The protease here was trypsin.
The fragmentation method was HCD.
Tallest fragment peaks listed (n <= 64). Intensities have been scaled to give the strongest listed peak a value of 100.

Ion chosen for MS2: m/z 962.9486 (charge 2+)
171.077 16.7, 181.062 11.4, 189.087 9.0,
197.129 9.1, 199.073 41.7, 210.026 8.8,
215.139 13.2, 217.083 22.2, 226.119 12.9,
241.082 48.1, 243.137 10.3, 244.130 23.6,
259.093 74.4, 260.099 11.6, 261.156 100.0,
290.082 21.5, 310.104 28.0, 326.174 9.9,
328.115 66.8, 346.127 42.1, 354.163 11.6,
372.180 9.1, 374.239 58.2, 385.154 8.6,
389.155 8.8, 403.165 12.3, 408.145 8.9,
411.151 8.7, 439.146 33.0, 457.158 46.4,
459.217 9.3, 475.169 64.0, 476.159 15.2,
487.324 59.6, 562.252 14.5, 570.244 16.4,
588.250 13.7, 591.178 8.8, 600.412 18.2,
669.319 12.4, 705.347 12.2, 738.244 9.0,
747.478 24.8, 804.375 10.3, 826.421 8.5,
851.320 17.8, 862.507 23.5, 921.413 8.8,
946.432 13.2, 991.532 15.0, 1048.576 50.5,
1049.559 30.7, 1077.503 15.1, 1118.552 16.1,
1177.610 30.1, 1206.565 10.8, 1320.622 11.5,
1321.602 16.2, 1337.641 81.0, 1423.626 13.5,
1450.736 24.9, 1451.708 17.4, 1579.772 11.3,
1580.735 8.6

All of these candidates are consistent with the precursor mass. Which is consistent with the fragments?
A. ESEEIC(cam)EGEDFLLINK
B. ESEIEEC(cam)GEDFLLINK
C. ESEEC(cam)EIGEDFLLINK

A = ESEEIC(cam)EGEDFLLINK.

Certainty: 99%
Annotated peaks:
189.087 → a2
199.073 → b2-H2O
215.139 → internal-EI-CO
217.083 → b2
241.082 → internal-EE-H2O
243.137 → internal-EI
244.130 → y2-NH3
259.093 → internal-EE
261.156 → y2
290.082 → internal-C(cam)E
328.115 → b3-H2O
346.127 → b3
372.180 → internal-EEI
374.239 → y3
385.154 → internal-EIC(cam)-H2O
403.165 → internal-EIC(cam)
457.158 → b4-H2O
475.169 → b4
487.324 → y4
570.244 → b5-H2O
588.250 → b5
600.412 → y5
669.319 → y11^2+
747.478 → y6
862.507 → y7
991.532 → y8
1048.576 → y9
1177.610 → y10
1320.622 → y11-NH3
1337.641 → y11
1450.736 → y12
1579.772 → y13